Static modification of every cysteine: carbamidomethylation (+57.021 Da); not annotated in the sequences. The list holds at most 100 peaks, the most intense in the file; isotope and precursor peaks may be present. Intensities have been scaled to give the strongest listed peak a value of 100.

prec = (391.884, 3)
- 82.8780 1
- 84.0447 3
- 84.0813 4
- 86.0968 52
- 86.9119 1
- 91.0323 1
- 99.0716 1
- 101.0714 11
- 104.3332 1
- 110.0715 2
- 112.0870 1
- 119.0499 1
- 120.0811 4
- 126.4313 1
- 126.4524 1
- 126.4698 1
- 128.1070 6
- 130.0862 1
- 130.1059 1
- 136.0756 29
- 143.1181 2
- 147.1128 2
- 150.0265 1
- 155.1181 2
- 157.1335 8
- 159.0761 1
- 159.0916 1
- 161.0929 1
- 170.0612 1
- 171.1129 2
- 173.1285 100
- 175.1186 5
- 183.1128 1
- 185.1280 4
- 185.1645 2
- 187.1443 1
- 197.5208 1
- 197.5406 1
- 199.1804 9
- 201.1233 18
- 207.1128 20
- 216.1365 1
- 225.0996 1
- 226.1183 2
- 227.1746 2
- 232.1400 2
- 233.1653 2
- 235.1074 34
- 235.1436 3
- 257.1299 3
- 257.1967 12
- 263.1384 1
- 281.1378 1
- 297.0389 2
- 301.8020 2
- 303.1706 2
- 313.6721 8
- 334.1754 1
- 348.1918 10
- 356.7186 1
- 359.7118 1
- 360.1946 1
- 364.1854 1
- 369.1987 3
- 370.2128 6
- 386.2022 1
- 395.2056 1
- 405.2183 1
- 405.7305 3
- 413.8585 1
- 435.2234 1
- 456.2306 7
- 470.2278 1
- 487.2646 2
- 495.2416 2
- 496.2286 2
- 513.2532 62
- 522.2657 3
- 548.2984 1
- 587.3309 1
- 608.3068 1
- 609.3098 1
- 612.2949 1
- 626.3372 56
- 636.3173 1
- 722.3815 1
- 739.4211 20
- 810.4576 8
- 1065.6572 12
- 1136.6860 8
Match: TVYAIIGSHGR
Match confidence: very high
Modified residues: none; Molecular formula: C52H84N16O15; Bonds covered: 9 of 10; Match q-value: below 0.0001; Protein match: Pep3/Vps18/deep orange domain-containing protein (SMACR_05357, A0A8S8ZDY3); Position in protein: 558-568
Ions assigned:
86.0968	imm. L/I
110.0715	imm. H
112.0870	imm. R-NH3
136.0756	imm. Y
143.1181	internal IG-CO
157.1335	internal AI-CO
171.1129	internal IG
173.1285	a2
175.1186	y1
183.1128	b2-H2O
185.1280	internal AI
199.1804	internal II-CO
201.1233	b2
207.1128	internal YA-CO
225.0996	internal SH
227.1746	internal II
232.1400	y2
235.1074	internal YA
235.1436	internal VY-CO
257.1299	y5²⁺
263.1384	internal VY
313.6721	y6²⁺
334.1754	internal VYA
348.1918	internal YAI
364.1854	b3
369.1987	y3
370.2128	y7²⁺
395.2056	internal IGSH
405.7305	y8²⁺
435.2234	b4
456.2306	y4
487.2646	y9²⁺
495.2416	y5-H2O
496.2286	y5-NH3
513.2532	y5
626.3372	y6
739.4211	y7
810.4576	y8

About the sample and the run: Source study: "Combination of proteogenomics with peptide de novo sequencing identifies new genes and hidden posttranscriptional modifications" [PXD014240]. The material is from Sordaria macrospora. Sample details: strain: R19027 (wild type); genotype: wild type; genome: PRJNA391581; material: mycelium; time: 7 days; medium: BMM liquid medium; method: trypsin digestion, pH 8. Enzyme: trypsin.